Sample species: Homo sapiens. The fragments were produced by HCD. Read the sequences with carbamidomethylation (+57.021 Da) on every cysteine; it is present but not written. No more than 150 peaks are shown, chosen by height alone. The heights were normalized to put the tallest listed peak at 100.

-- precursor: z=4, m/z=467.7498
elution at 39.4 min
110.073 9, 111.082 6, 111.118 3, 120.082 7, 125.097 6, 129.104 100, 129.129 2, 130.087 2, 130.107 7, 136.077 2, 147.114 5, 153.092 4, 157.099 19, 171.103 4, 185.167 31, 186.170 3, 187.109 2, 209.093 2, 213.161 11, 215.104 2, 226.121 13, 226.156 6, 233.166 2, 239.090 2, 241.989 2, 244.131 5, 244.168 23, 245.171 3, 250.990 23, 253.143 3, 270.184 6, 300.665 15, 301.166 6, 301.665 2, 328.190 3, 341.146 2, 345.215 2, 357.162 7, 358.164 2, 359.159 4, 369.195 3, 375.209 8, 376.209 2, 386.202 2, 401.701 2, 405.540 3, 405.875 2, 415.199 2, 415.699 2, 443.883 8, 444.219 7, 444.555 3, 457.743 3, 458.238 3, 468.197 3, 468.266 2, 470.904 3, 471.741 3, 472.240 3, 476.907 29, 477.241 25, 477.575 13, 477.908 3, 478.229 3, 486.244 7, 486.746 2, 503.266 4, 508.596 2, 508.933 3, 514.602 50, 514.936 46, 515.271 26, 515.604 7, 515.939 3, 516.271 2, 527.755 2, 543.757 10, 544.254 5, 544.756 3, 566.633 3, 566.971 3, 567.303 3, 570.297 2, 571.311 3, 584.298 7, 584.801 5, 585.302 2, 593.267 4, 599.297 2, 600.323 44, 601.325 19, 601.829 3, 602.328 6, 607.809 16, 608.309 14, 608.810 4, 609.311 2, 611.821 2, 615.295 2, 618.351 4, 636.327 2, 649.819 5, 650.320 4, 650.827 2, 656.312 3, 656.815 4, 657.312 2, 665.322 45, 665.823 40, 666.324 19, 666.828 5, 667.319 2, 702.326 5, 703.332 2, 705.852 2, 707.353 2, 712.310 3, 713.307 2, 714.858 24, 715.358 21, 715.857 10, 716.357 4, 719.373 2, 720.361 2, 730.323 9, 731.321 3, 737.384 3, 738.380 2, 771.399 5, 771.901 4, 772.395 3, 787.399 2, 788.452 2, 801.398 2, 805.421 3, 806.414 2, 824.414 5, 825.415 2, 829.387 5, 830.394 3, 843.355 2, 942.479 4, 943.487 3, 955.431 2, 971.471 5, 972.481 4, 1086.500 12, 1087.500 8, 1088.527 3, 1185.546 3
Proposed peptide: (ac)-KGVIVDKDFSHPQMPK
ID confidence: almost certain, 98%
Formula: C84H134N22O24S
Taxon: Homo sapiens
Precursor neutral mass: 1866.970 Da
Residues whose order the peaks leave open: G2-V3
What each peak is:
mz,ion
110.073,Imm-H
120.082,Imm-F
129.104,y1-H2O
130.087,y1-NH3
130.107,y1-H2O 13C
147.114,y1
157.099,internal GV
185.167,internal VI-CO
186.170,internal VI-CO 13C
187.109,internal VD-CO
213.161,internal VI
215.104,internal VD
226.121,internal PQ
226.156,y2-H2O
244.131,internal DK
244.168,y2
245.171,y2 13C
270.184,b5++
300.665,y5++
301.166,y5++ 13C
301.665,y5++ 13C2
328.190,internal IVD
357.162,internal PQM
358.164,internal PQM 13C
359.159,internal DKD
369.195,y6++
375.209,y3
376.209,y3 13C
386.202,y13++++
405.540,y10+++
405.875,y10+++ 13C
443.883,y11+++
444.219,y11+++ 13C
444.555,y11+++ 13C2
476.907,y12+++
477.241,y12+++ 13C
477.575,y12+++ 13C2
477.908,y12+++ 13C3
486.244,y8++
486.746,y8++ 13C
503.266,y4
514.602,y13+++
514.936,y13+++ 13C
515.271,y13+++ 13C2
515.604,y13+++ 13C3
543.757,y9++
544.254,y9++ 13C
544.756,y9++ 13C2
566.633,y15+++
566.971,y15+++ 13C
567.303,y15+++ 13C2
599.297,y10-NH3++
600.323,y5
601.325,y5 13C
602.328,y5 13C2
607.809,y10++
608.309,y10++ 13C
608.810,y10++ 13C2
609.311,y10++ 13C3
656.312,y11-H2O++
656.815,y11-NH3++
657.312,y11-NH3++ 13C
665.322,y11++
665.823,y11++ 13C
666.324,y11++ 13C2
666.828,y11++ 13C3
705.852,y12-H2O++
714.858,y12++
715.358,y12++ 13C
715.857,y12++ 13C2
716.357,y12++ 13C3
720.361,y6-NH3
737.384,y6
771.399,y13++
771.901,y13++ 13C
824.414,y7
825.415,y7 13C